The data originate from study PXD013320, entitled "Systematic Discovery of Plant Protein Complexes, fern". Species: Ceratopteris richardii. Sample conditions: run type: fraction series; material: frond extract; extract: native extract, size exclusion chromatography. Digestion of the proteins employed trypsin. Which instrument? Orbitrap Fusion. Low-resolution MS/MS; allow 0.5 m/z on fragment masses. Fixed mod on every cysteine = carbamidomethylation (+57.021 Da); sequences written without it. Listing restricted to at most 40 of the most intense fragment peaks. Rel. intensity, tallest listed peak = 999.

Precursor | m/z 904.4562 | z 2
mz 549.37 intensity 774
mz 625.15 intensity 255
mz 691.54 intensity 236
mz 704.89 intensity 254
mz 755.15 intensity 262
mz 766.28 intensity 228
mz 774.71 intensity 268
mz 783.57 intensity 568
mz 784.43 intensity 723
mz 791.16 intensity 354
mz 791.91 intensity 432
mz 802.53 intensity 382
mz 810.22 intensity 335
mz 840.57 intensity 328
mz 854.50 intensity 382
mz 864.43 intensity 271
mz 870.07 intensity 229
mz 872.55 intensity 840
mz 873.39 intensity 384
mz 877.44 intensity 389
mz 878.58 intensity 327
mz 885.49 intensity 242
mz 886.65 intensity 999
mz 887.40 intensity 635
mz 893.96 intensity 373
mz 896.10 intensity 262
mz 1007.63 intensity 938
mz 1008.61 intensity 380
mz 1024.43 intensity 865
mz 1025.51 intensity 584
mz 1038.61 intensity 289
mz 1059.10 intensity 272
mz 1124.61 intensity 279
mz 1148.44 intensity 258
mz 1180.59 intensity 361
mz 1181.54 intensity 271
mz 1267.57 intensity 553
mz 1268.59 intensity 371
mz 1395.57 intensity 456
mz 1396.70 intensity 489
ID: LEGLGASGVFTENEAVSK
Certainty: 90%
Mods: none
Backbone bonds with an ion: 7 of 17
Observed mass: 1806.898 Da
Residues the ladder does not order: L1-E2, G5-A6, G8-V9, T11-K18
Identified fragments:
| m/z | ion |
|---|---|
| 877.44 | y8 |
| 1024.43 | y9 |
| 1180.59 | y11 |
| 1267.57 | y12 |
| 1395.57 | y14 |
| 755.15 | y15^2 |
| 783.57 | y16^2 |
| 784.43 | b9 |
| 766.28 | b9-H2O |
| 1025.51 | y9 iso1 |
| 1181.54 | y11 iso1 |
| 1268.59 | y12 iso1 |
| 1396.70 | y14 iso1 |